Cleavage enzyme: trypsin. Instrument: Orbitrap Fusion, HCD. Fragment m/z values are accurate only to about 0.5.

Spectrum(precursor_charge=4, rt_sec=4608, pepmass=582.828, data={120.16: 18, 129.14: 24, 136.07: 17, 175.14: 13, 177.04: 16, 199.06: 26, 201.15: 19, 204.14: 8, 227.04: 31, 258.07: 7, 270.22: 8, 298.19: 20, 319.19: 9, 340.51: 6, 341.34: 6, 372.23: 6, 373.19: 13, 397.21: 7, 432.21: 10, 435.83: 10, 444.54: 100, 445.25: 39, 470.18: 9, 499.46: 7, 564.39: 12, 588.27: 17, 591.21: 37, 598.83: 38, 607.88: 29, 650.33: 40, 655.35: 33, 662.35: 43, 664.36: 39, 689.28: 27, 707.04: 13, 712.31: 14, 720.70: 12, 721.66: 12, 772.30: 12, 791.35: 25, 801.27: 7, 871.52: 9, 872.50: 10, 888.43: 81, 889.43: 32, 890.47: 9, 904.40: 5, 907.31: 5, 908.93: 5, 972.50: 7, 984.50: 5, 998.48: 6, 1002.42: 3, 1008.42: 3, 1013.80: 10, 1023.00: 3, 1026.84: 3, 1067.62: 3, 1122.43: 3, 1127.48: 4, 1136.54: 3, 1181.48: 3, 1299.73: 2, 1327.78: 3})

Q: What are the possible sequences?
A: {"VRLEKGESVESLIPEAFAVVR": "confident"}

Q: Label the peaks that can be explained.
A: 444.54 = y8++, 888.43 = y8, 662.35 = y6, 664.36 = b12++, 598.83 = b11-H2O++, 591.21 = y5, 655.35 = b12-H2O++ or a6, 889.43 = y8 isotope, 607.88 = b11++, 791.35 = y7, 120.16 = immonium F, 712.31 = b13-NH3++ or b13-H2O++, 175.14 = y1, 373.19 = y3, 564.39 = b10++, 720.70 = b13++, 871.52 = a8 or y8-NH3, 470.18 = a4, 998.48 = b9, 984.50 = y9-NH3, 1127.48 = b10, 1327.78 = b12

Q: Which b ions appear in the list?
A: b9, b10, b11, b12 and b13.